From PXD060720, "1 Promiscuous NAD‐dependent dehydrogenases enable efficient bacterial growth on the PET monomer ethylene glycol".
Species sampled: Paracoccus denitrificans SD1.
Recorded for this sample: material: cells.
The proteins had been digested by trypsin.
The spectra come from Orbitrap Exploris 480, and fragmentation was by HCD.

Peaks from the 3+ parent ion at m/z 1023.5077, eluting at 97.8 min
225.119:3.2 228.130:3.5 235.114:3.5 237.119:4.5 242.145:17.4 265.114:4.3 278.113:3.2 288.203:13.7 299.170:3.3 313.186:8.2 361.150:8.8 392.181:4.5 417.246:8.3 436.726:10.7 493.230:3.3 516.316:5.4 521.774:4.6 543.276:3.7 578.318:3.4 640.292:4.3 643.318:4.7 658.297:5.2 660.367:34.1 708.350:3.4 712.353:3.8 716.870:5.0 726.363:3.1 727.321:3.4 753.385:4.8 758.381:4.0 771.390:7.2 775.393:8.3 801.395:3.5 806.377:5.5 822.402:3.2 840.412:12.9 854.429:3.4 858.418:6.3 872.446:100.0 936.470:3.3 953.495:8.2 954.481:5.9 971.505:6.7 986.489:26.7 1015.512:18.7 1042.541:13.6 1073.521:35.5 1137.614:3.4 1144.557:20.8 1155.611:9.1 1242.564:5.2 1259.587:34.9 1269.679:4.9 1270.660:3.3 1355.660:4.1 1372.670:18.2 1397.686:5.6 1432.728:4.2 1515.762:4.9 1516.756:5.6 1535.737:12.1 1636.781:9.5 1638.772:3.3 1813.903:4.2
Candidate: LQATEDLSLALNYTYLDASNPDGSVEIR, probability 99%
Modifications: none | Elemental formula: C133H210N34O49 | Precursor mass error: +0.9 ppm | Explained intensity: 76% | Protein: TonB-dependent receptor (Pden_1368, A1B1S5) | Observed mass: 3067.501 Da | Order taken from the database: L1-A3, T4-E5, L11-N12, G23-S24, I27-R28
Annotation:
225.119:3.2(?) 228.130:3.5(?) 235.114:3.5(?) 237.119:4.5(?) 242.145:17.4(?) 265.114:4.3(?) 278.113:3.2(internal-NY) 288.203:13.7(y2) 299.170:3.3(internal-ALN) 313.186:8.2(b3) 361.150:8.8(?) 392.181:4.5(internal-YLD) 417.246:8.3(y3) 436.726:10.7(y8^2+) 493.230:3.3(internal-TYLD) 516.316:5.4(y4) 521.774:4.6(?) 543.276:3.7(b5) 578.318:3.4(?) 640.292:4.3(b6-H2O) 643.318:4.7(?) 658.297:5.2(b6) 660.367:34.1(y6) 708.350:3.4(?) 712.353:3.8(?) 716.870:5.0(?) 726.363:3.1(?) 727.321:3.4(?) 753.385:4.8(?) 758.381:4.0(?) 771.390:7.2(b7) 775.393:8.3(y7) 801.395:3.5(?) 806.377:5.5(?) 822.402:3.2(?) 840.412:12.9(b8-H2O) 854.429:3.4(y8-H2O) 858.418:6.3(b8) 872.446:100.0(y8) 936.470:3.3(?) 953.495:8.2(b9-H2O) 954.481:5.9(b9-NH3) 971.505:6.7(b9) 986.489:26.7(y9) 1015.512:18.7(?) 1042.541:13.6(b10) 1073.521:35.5(y10) 1137.614:3.4(b11-H2O) 1144.557:20.8(y11) 1155.611:9.1(?) 1242.564:5.2(y12-NH3) 1259.587:34.9(y12) 1269.679:4.9(b12) 1270.660:3.3(?) 1355.660:4.1(?) 1372.670:18.2(y13) 1397.686:5.6(?) 1432.728:4.2(b13) 1515.762:4.9(b14-H2O) 1516.756:5.6(b14-NH3) 1535.737:12.1(y14) 1636.781:9.5(y15) 1638.772:3.3(?) 1813.903:4.2(?)